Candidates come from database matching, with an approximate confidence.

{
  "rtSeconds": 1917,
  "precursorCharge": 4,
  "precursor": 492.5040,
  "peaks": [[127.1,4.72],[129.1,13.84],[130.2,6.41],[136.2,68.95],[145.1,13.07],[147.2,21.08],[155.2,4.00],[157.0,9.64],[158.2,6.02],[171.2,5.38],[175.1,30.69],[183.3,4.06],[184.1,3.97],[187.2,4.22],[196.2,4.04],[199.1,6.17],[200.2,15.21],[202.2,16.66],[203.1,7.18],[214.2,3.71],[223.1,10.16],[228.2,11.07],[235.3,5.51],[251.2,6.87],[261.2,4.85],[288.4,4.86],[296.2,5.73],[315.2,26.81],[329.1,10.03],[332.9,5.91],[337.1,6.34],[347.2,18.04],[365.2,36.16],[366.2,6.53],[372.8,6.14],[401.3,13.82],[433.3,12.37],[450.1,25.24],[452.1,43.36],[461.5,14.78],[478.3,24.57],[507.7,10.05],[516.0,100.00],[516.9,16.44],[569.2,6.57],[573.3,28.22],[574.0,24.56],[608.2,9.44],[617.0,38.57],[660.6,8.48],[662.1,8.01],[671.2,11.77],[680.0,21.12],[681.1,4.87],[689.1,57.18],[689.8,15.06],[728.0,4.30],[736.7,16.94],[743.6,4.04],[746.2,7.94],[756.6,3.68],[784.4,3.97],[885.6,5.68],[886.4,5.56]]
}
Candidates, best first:
#1 YSNLIGSSDGATGDRGKLR	very high, 99%
Modifications: none | Elemental formula: C81H135N27O30 | Precursor error: +0.0 ppm | Explained intensity: 56% | Backbone bonds with an ion: 13 of 18 | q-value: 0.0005 | Precursor neutral mass: 1965.987 Da
Fragment assignments: 136.2 (imm Y), 157.0 (y1-H2O+), 175.1 (y1+), 223.1 (a2+), 251.2 (b2+), 288.4 (y2+), 315.2 (y5++), 337.1 (a3+), 347.2 (b3-H2O+), 365.2 (b3+), 366.2 (b3+ 13C), 372.8 (y6++), 401.3 (y7++), 452.1 (y8++), 478.3 (b4+), 516.0 (y10++), 617.0 (y12++), 660.6 (y13++), 680.0 (y14-H2O++), 689.1 (y14++), 784.4 (y7-NH3+)

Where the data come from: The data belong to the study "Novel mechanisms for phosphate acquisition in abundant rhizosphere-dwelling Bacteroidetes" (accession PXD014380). The analysed material came from Flavobacterium sp. 316. Conditions of this sample: strain: DSM2064 (UW101); treatment: phosphate replete; dose: 1.4 mM KH2PO4; medium: Minimal A medium with glucose. enzyme=trypsin. Instrument of acquisition: Orbitrap Fusion ETD. Expect fragment mass errors of up to 0.5 m/z.